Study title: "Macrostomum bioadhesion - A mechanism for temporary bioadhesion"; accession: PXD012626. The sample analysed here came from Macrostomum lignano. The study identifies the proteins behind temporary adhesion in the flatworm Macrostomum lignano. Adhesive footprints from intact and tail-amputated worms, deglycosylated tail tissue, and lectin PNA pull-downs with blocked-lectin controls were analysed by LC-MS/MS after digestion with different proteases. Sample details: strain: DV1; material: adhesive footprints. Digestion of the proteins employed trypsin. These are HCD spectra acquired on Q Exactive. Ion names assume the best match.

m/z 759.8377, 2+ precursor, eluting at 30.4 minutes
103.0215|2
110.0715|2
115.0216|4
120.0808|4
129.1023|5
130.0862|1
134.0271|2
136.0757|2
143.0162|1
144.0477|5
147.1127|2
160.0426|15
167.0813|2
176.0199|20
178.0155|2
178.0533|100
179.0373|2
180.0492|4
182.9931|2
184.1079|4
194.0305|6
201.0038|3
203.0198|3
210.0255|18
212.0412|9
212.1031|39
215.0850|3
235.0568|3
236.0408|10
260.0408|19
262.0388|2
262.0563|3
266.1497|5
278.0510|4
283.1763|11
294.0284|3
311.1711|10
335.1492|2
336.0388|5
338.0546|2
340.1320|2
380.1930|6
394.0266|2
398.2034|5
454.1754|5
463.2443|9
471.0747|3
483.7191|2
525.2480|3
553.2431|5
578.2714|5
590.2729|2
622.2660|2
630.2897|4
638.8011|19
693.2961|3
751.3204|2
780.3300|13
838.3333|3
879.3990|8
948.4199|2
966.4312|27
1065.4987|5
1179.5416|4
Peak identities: {"129.1023": "y1-H2O", "130.0862": "y1-NH3", "147.1127": "y1", "215.0850": "a2", "311.1711": "internal VPN", "340.1320": "b3", "398.2034": "internal PNVS", "454.1754": "b4", "463.2443": "y3", "483.7191": "y8^2", "525.2480": "a5", "553.2431": "b5", "578.2714": "y4", "590.2729": "y10^2", "622.2660": "b6-H2O", "630.2897": "y11-NH3^2", "638.8011": "y11^2", "693.2961": "y5", "751.3204": "p-NH3^2", "780.3300": "y6", "879.3990": "y7", "948.4199": "y8-H2O", "966.4312": "y8", "1065.4987": "y9", "1179.5416": "y10"}
Putative peptide: C[Pyro-carbamidomethyl]VPNVSVSDDC[Carbamidomethyl]RK (75%)
Observed mass: 1517.661 Da